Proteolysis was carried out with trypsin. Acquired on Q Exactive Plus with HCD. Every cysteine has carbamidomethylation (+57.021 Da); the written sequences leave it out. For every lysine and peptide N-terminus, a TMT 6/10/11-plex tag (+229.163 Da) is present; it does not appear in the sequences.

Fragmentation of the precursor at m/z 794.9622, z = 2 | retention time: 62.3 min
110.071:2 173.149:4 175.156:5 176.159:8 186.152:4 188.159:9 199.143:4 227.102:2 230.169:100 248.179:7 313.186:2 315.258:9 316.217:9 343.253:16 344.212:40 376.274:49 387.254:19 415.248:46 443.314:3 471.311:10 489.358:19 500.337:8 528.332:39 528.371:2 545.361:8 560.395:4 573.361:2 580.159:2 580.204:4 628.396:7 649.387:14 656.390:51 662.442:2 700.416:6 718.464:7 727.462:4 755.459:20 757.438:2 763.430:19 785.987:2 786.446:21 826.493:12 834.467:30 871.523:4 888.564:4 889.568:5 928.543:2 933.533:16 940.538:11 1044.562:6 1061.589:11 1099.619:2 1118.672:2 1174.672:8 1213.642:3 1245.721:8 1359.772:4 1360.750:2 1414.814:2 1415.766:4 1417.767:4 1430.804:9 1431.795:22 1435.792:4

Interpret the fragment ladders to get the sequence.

Precursor record: m/z 794.9622 | charge 2+ | neutral mass 1587.910 Da.

y-ion series, C-terminus onward, starting at 19.018 (water plus a proton):
y1 376.274: +357.256 = K(+229.16)
y2 489.358: +113.084 = L/I
y3 649.387: +160.029 = C(+57.02)
y4 763.430: +114.043 = N
y5 834.467: +71.037 = A
y6 933.533: +99.066 = V
y7 1061.589: +128.056 = Q
y8 1174.672: +113.083 = L/I
y9 1245.721: +71.049 = A
Last y -> MH+ (whole peptide): 343.20 = N with the terminal +229.16

Start at 1.007 (a proton) and follow the b series from the N-terminus:
b1 344.212: +343.205 = N with the terminal +229.16
b2 415.248: +71.036 = A
b3 528.332: +113.084 = L/I
b4 656.390: +128.058 = Q
b5 755.459: +99.069 = V
b6 826.493: +71.034 = A
b7 940.538: +114.045 = N
b9 1213.642: +273.104 = a gap that may be C(+57.02) + L/I, or S + W (this step gives no order)
MH+ minus water minus the last b ion: 357.26 = K(+229.16)

Matched to NALQVANCLK, 1587.917 Da calc. These steps cannot tell L from I.

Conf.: secure
Fragment annotation: 230.17 -> intact tag, 313.19 -> int(ALQ), 316.22 -> a1, 344.21 -> b1, 376.27 -> y1, 387.25 -> a2, 415.25 -> b2, 489.36 -> y2, 500.34 -> a3, 528.33 -> b3, 628.40 -> a4, 649.39 -> y3, 656.39 -> b4, 727.46 -> a5, 755.46 -> b5, 763.43 -> y4, 786.45 -> prec-NH3 2+, 826.49 -> b6, 834.47 -> y5, 933.53 -> y6, 940.54 -> b7, 1044.56 -> y7-NH3, 1061.59 -> y7, 1174.67 -> y8, 1213.64 -> b9, 1245.72 -> y9